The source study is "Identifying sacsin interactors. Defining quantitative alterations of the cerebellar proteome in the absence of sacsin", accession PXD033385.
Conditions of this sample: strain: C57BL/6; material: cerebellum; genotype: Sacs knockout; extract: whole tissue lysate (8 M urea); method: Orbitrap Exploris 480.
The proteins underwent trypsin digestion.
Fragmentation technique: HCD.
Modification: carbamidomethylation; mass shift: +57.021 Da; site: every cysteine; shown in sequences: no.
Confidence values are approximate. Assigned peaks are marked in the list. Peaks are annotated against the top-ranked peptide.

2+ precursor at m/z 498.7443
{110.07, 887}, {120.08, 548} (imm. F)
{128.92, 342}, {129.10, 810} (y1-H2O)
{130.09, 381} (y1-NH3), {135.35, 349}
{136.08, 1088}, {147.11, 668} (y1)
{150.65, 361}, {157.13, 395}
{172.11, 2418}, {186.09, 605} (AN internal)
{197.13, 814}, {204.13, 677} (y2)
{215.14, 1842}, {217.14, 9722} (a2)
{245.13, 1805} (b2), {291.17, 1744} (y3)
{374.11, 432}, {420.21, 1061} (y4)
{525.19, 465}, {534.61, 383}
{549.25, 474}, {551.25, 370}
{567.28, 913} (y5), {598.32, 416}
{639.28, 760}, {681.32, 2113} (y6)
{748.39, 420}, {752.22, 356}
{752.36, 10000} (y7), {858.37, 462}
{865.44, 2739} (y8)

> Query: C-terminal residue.
Residue: lysine (K).

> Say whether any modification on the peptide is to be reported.
No, nothing to report.

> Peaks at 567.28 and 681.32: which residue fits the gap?
A difference of 114.04 is observed; it matches asparagine (N), residue mass 114.04.

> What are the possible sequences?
{"MLANFESGK": 0.99}

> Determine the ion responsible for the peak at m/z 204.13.
The peak at m/z 204.13 comes from y2, that is, the last 2 residues (GK), charge 1+.

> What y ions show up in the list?
y1, y2, y3, y4, y5, y6, y7 and y8.

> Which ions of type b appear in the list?
b2.

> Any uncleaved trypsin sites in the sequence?
No site was missed.